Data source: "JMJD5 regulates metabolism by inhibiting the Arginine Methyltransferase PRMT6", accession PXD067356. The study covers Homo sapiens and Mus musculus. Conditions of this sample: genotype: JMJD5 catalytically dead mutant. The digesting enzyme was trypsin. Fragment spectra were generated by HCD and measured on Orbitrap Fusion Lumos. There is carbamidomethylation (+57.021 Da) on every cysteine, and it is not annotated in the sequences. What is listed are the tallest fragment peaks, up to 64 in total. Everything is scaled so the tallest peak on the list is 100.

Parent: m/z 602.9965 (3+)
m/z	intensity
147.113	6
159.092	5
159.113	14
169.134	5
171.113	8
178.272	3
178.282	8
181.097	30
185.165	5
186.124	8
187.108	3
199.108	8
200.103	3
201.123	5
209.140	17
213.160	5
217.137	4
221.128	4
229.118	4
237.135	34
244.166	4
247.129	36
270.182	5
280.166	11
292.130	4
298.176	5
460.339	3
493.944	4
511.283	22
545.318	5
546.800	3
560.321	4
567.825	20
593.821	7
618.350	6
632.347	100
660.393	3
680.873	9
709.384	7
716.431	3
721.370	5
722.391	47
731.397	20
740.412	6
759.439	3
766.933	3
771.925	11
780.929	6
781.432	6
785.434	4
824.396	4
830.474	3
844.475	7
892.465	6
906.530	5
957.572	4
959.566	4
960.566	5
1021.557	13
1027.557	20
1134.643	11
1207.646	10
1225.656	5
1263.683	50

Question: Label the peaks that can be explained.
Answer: y2 247.129; b2 237.135; b6 660.393; b8 906.530; b9 1021.557; b9 2+ 511.283; b10 1134.643; b10 2+ 567.825; b11 1263.683; b11 2+ 632.347; b12 2+ 680.873; b13 2+ 731.397; b14 2+ 780.929; y2-H2O 229.118; b13-H2O 2+ 722.391; b14-H2O 2+ 771.925; a2 209.140; internal AV 171.113; internal PT-H2O 181.097; internal VI-CO 185.165; internal PT 199.108; internal TV 201.123; internal VI 213.160; internal PTV-H2O 280.166; internal PTV 298.176; b14 2+ iso1 781.432

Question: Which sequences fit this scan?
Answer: HVPRAVFVDLEPTVID
Confidence: 99%
Not ruled out: none in contention

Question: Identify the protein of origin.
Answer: Tubulin alpha-1A chain (TUBA1A, Q71U36, Homo sapiens), residues 61 to 76 (other genes whose proteins hold it: 5).